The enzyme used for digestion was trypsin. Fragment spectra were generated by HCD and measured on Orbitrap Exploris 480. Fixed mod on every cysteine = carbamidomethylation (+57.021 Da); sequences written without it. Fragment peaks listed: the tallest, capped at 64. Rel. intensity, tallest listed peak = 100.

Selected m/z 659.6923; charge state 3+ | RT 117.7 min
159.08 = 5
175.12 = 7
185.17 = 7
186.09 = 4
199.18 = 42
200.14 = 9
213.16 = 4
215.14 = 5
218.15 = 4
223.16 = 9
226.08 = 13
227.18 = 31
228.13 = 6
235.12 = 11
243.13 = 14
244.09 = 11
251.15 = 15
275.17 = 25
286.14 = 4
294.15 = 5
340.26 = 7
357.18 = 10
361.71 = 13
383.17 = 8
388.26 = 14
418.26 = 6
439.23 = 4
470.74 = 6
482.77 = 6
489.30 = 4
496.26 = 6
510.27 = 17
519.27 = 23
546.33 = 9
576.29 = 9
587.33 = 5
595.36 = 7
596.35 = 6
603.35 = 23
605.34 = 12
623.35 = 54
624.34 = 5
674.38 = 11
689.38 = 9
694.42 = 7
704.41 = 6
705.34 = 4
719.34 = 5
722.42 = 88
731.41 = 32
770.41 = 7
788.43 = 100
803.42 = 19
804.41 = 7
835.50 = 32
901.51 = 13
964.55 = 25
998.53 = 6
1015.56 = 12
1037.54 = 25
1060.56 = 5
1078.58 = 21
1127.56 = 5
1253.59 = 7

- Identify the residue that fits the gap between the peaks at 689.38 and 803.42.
  The step is 114.04; asparagine (N) has residue mass 114.04 and matches it.

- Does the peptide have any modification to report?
  None.

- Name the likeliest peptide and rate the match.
  LLLLDGVTDPHNLGACLR - 99%

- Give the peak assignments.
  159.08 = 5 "?"
175.12 = 7 "y1"
185.17 = 7 "?"
186.09 = 4 "?"
199.18 = 42 "a2"
200.14 = 9 "?"
213.16 = 4 "?"
215.14 = 5 "?"
218.15 = 4 "?"
223.16 = 9 "?"
226.08 = 13 "?"
227.18 = 31 "b2"
228.13 = 6 "?"
235.12 = 11 "?"
243.13 = 14 "?"
244.09 = 11 "?"
251.15 = 15 "?"
275.17 = 25 "?"
286.14 = 4 "LDG internal"
294.15 = 5 "?"
340.26 = 7 "b3"
357.18 = 10 "?"
361.71 = 13 "?"
383.17 = 8 "?"
388.26 = 14 "?"
418.26 = 6 "?"
439.23 = 4 "?"
470.74 = 6 "y8 2+"
482.77 = 6 "?"
489.30 = 4 "?"
496.26 = 6 "?"
510.27 = 17 "?"
519.27 = 23 "y4"
546.33 = 9 "?"
576.29 = 9 "y5"
587.33 = 5 "?"
595.36 = 7 "?"
596.35 = 6 "?"
603.35 = 23 "?"
605.34 = 12 "?"
623.35 = 54 "?"
624.34 = 5 "?"
674.38 = 11 "?"
689.38 = 9 "y6"
694.42 = 7 "?"
704.41 = 6 "?"
705.34 = 4 "y13 2+"
719.34 = 5 "?"
722.42 = 88 "?"
731.41 = 32 "?"
770.41 = 7 "?"
788.43 = 100 "?"
803.42 = 19 "y7"
804.41 = 7 "?"
835.50 = 32 "?"
901.51 = 13 "?"
964.55 = 25 "?"
998.53 = 6 "?"
1015.56 = 12 "?"
1037.54 = 25 "y9"
1060.56 = 5 "?"
1078.58 = 21 "?"
1127.56 = 5 "?"
1253.59 = 7 "y11"